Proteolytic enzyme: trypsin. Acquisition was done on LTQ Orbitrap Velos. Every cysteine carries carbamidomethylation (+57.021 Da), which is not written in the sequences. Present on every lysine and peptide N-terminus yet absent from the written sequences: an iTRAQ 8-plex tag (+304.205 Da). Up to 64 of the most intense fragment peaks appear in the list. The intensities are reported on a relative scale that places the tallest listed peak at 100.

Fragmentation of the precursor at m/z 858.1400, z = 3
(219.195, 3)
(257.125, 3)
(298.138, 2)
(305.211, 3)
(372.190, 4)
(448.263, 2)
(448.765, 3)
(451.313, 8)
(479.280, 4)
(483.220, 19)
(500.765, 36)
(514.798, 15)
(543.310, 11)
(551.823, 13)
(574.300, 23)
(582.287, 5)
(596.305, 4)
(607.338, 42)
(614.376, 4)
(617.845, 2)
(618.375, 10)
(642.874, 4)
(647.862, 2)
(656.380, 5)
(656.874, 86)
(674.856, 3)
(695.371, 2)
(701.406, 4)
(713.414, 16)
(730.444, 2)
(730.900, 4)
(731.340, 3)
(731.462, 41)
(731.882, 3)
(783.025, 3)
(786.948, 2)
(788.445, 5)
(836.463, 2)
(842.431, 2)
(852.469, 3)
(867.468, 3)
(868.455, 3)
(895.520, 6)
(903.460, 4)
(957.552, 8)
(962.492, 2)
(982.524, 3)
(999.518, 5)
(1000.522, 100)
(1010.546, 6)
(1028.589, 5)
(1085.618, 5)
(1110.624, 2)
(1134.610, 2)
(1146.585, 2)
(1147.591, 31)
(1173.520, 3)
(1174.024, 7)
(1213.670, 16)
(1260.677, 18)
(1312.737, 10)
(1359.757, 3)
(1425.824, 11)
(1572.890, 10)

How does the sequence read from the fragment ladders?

Neutral precursor mass: 2571.398 Da, from m/z 858.1400 at charge 3+.

The y ions, taken from the C-terminus, build up from water plus a proton (19.018):
y1 451.313: +432.295 = K(+304.21)
y2 614.376: +163.063 = Y
y3 701.406: +87.030 = S
y4 788.445: +87.039 = S
y6 1000.522: +212.077 = maybe D + P; order not shown
y7 1147.591: +147.069 = F
y8 1260.677: +113.086 = L/I
y9 1359.757: +99.080 = V
Remainder from the last y ion to MH+: 1212.65 = a stretch that the mass alone does not identify

b series, N-terminal residue first, counted from a proton (1.007):
b(n) 618.375: +617.368 = a stretch that the mass alone does not identify
b(n) 731.462: +113.087 = L/I
b(n) 957.552: +226.090 = maybe E + P; order not shown
b(n) 1028.589: +71.037 = A
b(n) 1085.618: +57.029 = G
b(n) 1213.670: +128.052 = Q
b(n) 1312.737: +99.067 = V
b(n) 1425.824: +113.087 = L/I
b(n) 1572.890: +147.066 = F

Result: <gap 617.368>L<gap 226.090>AGQVLF<gap 212.077>SSYK, incomplete where a mass is shown. I and L are not distinguished.

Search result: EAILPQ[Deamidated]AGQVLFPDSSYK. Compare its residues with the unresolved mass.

[iTRAQ8plex]-EAI accounts for the 617.368 gap (calc. 617.369).
PQ[Deamidated] accounts for the 226.090 gap (calc. 226.095).
PD accounts for the 212.077 gap (calc. 212.080).
Total: 2571.405 Da calculated, 2571.398 Da from the precursor.

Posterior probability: 95%
Peak identities:
m/z 451.313: y1 +K
m/z 614.376: y2 +Y
m/z 701.406: y3 +S
m/z 788.445: y4 +S
m/z 1000.522: y6 +PD
m/z 500.765: y6 2+
m/z 1147.591: y7 +F
m/z 574.300: y7 2+
m/z 1260.677: y8 +L
m/z 1359.757: y9 +V
m/z 618.375: b3 +EAI
m/z 731.462: b4 +L
m/z 957.552: b6 +PQ[Deamidated]
m/z 1028.589: b7 +A
m/z 1085.618: b8 +G
m/z 1213.670: b9 +Q
m/z 1312.737: b10 +V
m/z 1425.824: b11 +L
m/z 1572.890: b12 +F
m/z 852.469: precursor-NH3 3+
m/z 257.125: AGQ internal
m/z 298.138: PQ[Deamidated]A internal
m/z 483.220: PQ[Deamidated]AGQ internal
m/z 582.287: PQ[Deamidated]AGQV internal
m/z 305.211: cleaved tag